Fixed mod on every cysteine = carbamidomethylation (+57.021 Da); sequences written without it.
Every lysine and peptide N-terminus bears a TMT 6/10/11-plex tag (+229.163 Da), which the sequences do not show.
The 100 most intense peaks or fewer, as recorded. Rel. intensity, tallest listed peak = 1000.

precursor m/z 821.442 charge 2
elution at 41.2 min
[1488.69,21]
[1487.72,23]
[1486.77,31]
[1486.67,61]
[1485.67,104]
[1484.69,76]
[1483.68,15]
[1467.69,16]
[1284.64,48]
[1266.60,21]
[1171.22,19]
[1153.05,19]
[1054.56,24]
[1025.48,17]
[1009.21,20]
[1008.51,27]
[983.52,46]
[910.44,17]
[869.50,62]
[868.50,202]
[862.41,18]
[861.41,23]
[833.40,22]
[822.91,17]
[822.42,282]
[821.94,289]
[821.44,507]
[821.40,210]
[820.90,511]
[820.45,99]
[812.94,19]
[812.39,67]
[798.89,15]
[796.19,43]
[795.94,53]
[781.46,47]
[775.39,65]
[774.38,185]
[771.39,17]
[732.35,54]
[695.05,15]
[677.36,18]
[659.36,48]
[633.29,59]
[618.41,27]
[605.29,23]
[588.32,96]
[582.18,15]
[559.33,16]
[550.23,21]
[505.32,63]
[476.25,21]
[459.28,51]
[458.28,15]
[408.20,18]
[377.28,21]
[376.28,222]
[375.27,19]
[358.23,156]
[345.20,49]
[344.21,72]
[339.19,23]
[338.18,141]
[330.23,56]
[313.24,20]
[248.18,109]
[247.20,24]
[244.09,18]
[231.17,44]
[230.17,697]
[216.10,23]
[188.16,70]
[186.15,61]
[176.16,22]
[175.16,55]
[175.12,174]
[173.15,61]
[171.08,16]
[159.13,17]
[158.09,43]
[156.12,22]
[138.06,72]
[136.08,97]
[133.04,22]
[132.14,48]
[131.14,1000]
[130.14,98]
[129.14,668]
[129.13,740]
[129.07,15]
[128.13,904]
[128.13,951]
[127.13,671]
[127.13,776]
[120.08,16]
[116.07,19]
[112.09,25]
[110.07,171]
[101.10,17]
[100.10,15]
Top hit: QTEAN[Deamidated]SYLEK, 0.99
Modifications: deamidation on N5; Calculated mass: 1640.8663 Da; Cleavages seen: 9 of 9; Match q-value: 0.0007; Organism: Oreochromis niloticus; Measured neutral mass: 1640.869 Da; Stretches of unproven order: none
Peak labels: reporter ion at 131.14, reporter ion at 128.13, reporter ion at 128.13, reporter ion at 127.13, reporter ion at 129.13, whole tag at 230.17, reporter ion at 127.13, reporter ion at 129.14, parent++ at 821.44, parent++ iso1 at 821.94, y1 at 376.28, y5 at 868.50, b5 at 774.38, b1 at 358.23, reporter ion at 130.14, imm(Y) at 136.08, b3 at 588.32, b5 iso1 at 775.39, y2 at 505.32, y5 iso1 at 869.50, a1 at 330.23, b2 at 459.28, reporter ion iso1 at 132.14, y9 at 1284.64, b4 at 659.36, y4 at 781.46, y6 at 983.52, whole tag iso1 at 231.17, y3 at 618.41, y7 at 1054.56, b6 at 861.41, b9 at 1266.60, y1 iso1 at 377.28, parent-NH3++ at 812.94, b6 iso1 at 862.41

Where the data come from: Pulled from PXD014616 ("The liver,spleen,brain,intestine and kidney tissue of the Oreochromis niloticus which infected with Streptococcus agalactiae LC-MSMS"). The specimen is from Oreochromis niloticus niloticus. Recorded for this sample: fraction: 5. The digest was prepared with trypsin. Spectra were acquired by HCD fragmentation; the instrument was Q Exactive.